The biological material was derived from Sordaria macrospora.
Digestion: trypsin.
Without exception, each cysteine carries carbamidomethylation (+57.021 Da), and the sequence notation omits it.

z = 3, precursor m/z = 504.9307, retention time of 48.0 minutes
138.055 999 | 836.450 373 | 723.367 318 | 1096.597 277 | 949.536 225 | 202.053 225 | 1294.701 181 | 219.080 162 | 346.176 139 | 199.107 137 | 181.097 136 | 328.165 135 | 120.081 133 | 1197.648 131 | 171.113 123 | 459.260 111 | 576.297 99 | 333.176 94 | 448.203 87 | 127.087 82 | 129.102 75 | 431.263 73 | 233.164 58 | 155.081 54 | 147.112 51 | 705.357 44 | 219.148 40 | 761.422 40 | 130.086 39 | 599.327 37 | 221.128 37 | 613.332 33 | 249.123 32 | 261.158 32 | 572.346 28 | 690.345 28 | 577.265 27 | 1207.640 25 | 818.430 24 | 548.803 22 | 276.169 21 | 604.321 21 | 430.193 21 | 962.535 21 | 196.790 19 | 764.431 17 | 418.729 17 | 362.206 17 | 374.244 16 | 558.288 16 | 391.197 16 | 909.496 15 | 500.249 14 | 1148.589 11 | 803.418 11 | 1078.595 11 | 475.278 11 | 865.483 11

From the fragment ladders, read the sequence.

The precursor ion (m/z 504.9307, charge 3+) has a neutral mass of 1511.770 Da.

y ions read from the C-terminal end; the starting point is water plus a proton (19.018):
y1 147.112: +128.094 = K
y? 333.176: +186.064 = possibly W, or A + D, or E + G (order not shown)
y? 448.203: +115.027 = D
y? 576.297: +128.094 = K
y? 723.367: +147.070 = F
y? 836.450: +113.083 = L/I
y? 949.536: +113.086 = L/I
y? 1096.597: +147.061 = F
y? 1197.648: +101.051 = T
y? 1294.701: +97.053 = P
The last y ion falls 218.08 short of MH+, which corresponds to possibly A + M(+15.99), or M + S (order not shown)

These singly charged ions give only part of the sequence: [gap 218.08]PTFLLFKD[gap 186.064]K. I and L are not distinguished.

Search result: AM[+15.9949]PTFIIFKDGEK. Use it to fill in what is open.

The gap of 218.08 is AM[+15.9949], calculated 218.073.
The gap of 186.064 is GE, calculated 186.064.
The peptide's calculated mass is 1511.769 Da.

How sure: almost certain, 99%
Labelled peaks:
147.112	y1 +K
333.176	y3 +GE
448.203	y4 +D
576.297	y5 +K
723.367	y6 +F
836.450	y7 +I
418.729	y7++
949.536	y8 +I
1096.597	y9 +F
548.803	y9++
1197.648	y10 +T
599.327	y10++
1294.701	y11 +P
219.080	b2 +AM[+15.9949]
129.102	y1-H2O
130.086	y1-NH3
430.193	y4-H2O
558.288	y5-H2O
705.357	y6-H2O
1078.595	y9-H2O
155.081	b2-CH4SO
500.249	b5-CH4SO
613.332	b6-CH4SO
171.113	int(PT-CO)
181.097	int(PT-H2O)
199.107	int(PT)
221.128	int(TF-CO)
233.164	int(FI-CO)
249.123	int(TF)
261.158	int(FI)
276.169	int(FK)
328.165	int(PTF-H2O)
346.176	int(PTF)
362.206	int(TFI)
374.244	int(FII)
391.197	int(FKD)
459.260	int(PTFI)
572.346	int(PTFII)
120.081	Imm-F